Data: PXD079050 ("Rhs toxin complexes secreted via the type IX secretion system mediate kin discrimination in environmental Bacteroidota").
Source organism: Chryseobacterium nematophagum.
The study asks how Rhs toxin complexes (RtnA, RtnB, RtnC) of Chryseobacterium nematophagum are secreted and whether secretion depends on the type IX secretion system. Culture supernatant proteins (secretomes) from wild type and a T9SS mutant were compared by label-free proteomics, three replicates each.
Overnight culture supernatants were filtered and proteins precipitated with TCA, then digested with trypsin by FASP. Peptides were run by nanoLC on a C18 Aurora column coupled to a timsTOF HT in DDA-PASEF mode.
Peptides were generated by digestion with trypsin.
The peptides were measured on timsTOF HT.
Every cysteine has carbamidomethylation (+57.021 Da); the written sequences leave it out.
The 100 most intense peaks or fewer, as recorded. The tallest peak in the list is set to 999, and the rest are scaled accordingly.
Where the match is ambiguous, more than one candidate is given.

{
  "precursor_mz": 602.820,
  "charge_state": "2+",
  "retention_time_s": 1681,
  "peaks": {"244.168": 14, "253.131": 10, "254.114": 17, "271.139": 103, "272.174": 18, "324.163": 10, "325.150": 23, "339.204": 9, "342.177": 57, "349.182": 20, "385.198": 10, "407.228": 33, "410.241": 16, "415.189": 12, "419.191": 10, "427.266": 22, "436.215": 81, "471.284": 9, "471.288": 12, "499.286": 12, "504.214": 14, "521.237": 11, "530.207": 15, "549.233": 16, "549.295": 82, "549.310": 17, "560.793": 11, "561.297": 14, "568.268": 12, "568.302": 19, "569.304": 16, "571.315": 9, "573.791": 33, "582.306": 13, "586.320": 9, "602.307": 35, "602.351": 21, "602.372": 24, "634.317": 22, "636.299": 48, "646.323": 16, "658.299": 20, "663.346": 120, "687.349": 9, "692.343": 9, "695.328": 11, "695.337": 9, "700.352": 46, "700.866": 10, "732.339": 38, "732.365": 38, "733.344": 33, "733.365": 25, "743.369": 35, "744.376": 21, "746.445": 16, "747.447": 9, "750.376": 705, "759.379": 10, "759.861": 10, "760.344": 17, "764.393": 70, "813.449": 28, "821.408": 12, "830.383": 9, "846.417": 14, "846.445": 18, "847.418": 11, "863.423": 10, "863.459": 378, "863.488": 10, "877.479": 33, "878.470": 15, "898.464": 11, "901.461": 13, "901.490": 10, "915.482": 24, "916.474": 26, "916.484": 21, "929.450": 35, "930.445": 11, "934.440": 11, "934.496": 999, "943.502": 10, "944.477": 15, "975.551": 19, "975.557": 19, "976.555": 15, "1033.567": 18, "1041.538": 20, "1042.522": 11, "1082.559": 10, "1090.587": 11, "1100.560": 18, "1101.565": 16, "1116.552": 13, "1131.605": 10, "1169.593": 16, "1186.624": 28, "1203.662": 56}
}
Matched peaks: 349.182 = y3; 436.215 = y4; 549.295 = y5; 663.346 = y6; 750.376 = y7; 863.459 = y8; 934.496 = y9; 1033.567 = y10; 1090.587 = y11; 271.139 = b3; 342.177 = b4; 419.191 = y4-NH3; 646.323 = y6-NH3; 732.365 = y7-H2O; 916.474 = y9-H2O; 253.131 = b3-H2O; 254.114 = b3-NH3; 324.163 = b4-H2O; 325.150 = b4-NH3; 733.365 = y7-H2O 13C
First choice: NGVAISNLSSSR
How sure: firm
Molecular formula: C48H85N17O19 | Monoisotopic mass: 1203.6208 Da | Explained intensity: 65% | Bonds covered: 9 of 11 | Protein match: Phosphoglucosamine mutase (glmM, A0A3M7TDI4) | Protein positions: 284-295 | Taxon: Chryseobacterium nematophagum | Stretches of unproven order: S10-R12
Probable second peptide in the scan: TGLKGNDGWIKNDYPK, charge 3, m/z 602.65; its peaks: 244.168 = y2; 407.228 = y3; 636.299 = y5; 743.369 = b8; 764.393 = y6; 877.479 = y7; 929.450 = b9